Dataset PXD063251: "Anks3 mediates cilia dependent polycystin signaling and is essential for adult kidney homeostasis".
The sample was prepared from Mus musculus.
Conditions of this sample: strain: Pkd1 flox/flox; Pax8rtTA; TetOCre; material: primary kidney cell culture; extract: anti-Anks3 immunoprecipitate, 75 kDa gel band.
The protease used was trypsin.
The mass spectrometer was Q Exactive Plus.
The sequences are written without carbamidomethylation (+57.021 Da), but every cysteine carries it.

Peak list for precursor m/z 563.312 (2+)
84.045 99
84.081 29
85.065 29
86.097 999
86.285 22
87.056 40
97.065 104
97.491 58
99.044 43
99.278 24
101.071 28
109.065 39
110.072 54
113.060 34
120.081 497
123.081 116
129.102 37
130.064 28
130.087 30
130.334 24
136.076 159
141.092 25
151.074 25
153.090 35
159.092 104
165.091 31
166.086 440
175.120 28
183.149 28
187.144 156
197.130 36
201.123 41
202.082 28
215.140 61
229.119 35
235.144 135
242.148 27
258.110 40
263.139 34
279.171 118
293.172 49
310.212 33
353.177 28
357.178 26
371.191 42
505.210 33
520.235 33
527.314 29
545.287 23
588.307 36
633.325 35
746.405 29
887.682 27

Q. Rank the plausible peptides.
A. YVEQLLTLF, very high

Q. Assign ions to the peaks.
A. Imm-E-H2O 84.045 | Imm-L/I 86.097 | Imm-Q 101.071 | Imm-F 120.081 | Imm-Y 136.076 | y1 166.086 | internal-LT-CO 187.144 | internal-LT-H2O 197.130 | internal-VE-CO 201.123 | internal-LT 215.140 | internal-VE 229.119 | a2 235.144 | internal-QL 242.148 | internal-EQ 258.110 | b2 263.139 | y2 279.171 | internal-VEQ 357.178 | internal-EQL 371.191 | b4 520.235 | b5 633.325 | b6 746.405

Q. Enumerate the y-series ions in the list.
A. y1 and y2.

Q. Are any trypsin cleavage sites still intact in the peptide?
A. None were missed.

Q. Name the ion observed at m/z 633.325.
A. For m/z 633.325, the assignment is b5: the first 5 residues (YVEQL), charge 1+.

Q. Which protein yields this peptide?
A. Cullin-5 (Cul5, Q9D5V5), residues 340 to 348.